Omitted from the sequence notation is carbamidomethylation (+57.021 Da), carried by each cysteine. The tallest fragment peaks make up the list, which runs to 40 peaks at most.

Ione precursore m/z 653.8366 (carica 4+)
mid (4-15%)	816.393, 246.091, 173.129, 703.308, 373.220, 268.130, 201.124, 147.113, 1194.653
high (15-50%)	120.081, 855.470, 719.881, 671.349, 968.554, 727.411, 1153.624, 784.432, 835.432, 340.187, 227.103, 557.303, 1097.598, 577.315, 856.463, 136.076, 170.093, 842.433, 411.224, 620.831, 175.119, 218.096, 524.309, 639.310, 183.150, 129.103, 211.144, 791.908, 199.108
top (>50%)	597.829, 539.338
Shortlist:
1. NMTVEQLLTGSPTSPTVEPEKPTR [99%]
Mods: none
Molecular formula: C111H186N30O40S
Calculated mass: 2611.3163 Da
Mass error: +0.4 ppm
Share of listed intensity explained: 32%
Neutral mass: 2611.317 Da
What each peak is: 175.119 -> y1, 218.096 -> a2, 246.091 -> b2, 373.220 -> y3, 577.315 -> y10++, 620.831 -> y11++, 671.349 -> y12++, 703.308 -> b6, 719.881 -> y13++, 727.411 -> y6, 791.908 -> y15++, 816.393 -> b7, 842.433 -> y16++, 1153.624 -> y10

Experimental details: The sample derives from Homo sapiens. The protease used was trypsin. Fragmentation type: HCD.